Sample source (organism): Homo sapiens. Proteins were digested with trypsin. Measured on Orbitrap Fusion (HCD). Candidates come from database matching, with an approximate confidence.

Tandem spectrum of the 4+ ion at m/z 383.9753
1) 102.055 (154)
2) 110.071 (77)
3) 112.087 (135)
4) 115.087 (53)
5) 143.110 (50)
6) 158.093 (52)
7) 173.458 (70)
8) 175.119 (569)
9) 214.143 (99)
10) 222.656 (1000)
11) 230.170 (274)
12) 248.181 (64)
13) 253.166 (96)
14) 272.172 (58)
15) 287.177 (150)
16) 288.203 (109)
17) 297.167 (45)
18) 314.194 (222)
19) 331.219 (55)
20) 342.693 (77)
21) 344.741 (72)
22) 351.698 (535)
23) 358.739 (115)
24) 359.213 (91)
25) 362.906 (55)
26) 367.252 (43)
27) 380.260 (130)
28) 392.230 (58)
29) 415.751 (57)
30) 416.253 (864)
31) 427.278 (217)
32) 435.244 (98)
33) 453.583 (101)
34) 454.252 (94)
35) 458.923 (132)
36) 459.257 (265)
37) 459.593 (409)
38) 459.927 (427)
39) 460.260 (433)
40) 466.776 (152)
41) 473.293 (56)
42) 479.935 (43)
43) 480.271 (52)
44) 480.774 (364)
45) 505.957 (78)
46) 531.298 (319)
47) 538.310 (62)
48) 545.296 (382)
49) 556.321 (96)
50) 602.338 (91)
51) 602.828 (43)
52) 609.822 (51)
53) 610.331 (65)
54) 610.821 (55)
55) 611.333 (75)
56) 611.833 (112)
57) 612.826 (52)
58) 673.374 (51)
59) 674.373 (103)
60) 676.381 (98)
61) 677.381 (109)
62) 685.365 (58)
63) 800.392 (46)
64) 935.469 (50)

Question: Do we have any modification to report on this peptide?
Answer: Yes, this peptide has a TMT 6/10/11-plex tag on the N-terminus and a TMT 6/10/11-plex tag on K2.

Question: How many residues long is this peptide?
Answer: 8 amino acid residues.

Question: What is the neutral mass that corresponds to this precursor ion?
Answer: 1531.872 Da, the result of (m/z minus 1.00728) times 4.

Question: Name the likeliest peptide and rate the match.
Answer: (tmt)-EK(tmt)DEELRR (confident)

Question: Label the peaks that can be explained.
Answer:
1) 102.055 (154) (imm. E)
2) 110.071 (77) (?)
3) 112.087 (135) (imm. R-NH3)
4) 115.087 (53) (?)
5) 143.110 (50) (?)
6) 158.093 (52) (y1-NH3)
7) 173.458 (70) (?)
8) 175.119 (569) (y1)
9) 214.143 (99) (y3-NH3++)
10) 222.656 (1000) (y3++)
11) 230.170 (274) (tag ion)
12) 248.181 (64) (?)
13) 253.166 (96) (?)
14) 272.172 (58) (?)
15) 287.177 (150) (y4++)
16) 288.203 (109) (?)
17) 297.167 (45) (?)
18) 314.194 (222) (y2-NH3)
19) 331.219 (55) (y2)
20) 342.693 (77) (y5-H2O++)
21) 344.741 (72) (?)
22) 351.698 (535) (y5++)
23) 358.739 (115) (b2++)
24) 359.213 (91) (b1)
25) 362.906 (55) (?)
26) 367.252 (43) (?)
27) 380.260 (130) (?)
28) 392.230 (58) (y7+++)
29) 415.751 (57) (?)
30) 416.253 (864) (b3++)
31) 427.278 (217) (y3-NH3)
32) 435.244 (98) (?)
33) 453.583 (101) (?)
34) 454.252 (94) (?)
35) 458.923 (132) (?)
36) 459.257 (265) (?)
37) 459.593 (409) (?)
38) 459.927 (427) (?)
39) 460.260 (433) (?)
40) 466.776 (152) (?)
41) 473.293 (56) (internal K(tmt)D)
42) 479.935 (43) (?)
43) 480.271 (52) (?)
44) 480.774 (364) (b4++)
45) 505.957 (78) (?)
46) 531.298 (319) (?)
47) 538.310 (62) (?)
48) 545.296 (382) (b5++)
49) 556.321 (96) (y4-NH3)
50) 602.338 (91) (internal K(tmt)DE)
51) 602.828 (43) (?)
52) 609.822 (51) (?)
53) 610.331 (65) (?)
54) 610.821 (55) (?)
55) 611.333 (75) (?)
56) 611.833 (112) (?)
57) 612.826 (52) (?)
58) 673.374 (51) (?)
59) 674.373 (103) (?)
60) 676.381 (98) (?)
61) 677.381 (109) (?)
62) 685.365 (58) (y5-NH3)
63) 800.392 (46) (y6-NH3)
64) 935.469 (50) (?)